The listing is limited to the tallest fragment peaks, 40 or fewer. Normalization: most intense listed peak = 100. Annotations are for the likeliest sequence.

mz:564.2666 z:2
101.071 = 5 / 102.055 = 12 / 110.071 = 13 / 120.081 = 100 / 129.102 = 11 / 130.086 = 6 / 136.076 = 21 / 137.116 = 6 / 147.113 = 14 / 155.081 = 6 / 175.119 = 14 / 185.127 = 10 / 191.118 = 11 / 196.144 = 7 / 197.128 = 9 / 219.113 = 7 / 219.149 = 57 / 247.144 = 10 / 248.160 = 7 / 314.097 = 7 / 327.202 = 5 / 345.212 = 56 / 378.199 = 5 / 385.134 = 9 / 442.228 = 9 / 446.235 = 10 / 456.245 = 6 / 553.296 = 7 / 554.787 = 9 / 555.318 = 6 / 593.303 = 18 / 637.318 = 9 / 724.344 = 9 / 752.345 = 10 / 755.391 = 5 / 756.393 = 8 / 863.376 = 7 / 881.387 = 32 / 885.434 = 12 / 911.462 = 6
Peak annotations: y1 at 147.11, y2 at 248.16, y3 at 345.21, y5 at 637.32, y6 at 752.35, y7 at 881.39, b2 at 247.14, y1-H2O at 129.10, y1-NH3 at 130.09, y3-H2O at 327.20, y4-H2O at 456.25, y7-H2O at 863.38, a2 at 219.15, immonium E at 102.06, immonium F at 120.08, immonium Y at 136.08
Call: FVEDYEPTK
Confidence in the match: very high, 99%
Other contenders: none
Modified residues: none | Elemental formula: C52H74N10O18 | Matched intensity: 64% | Bond coverage: 6 of 8 | Observed mass: 1126.519 Da

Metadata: The specimen is from Homo sapiens. The sample: strain: HEK293; material: cells; extract: total proteome; method: SILAC labelling; fraction: 06. Peptides were fragmented with HCD.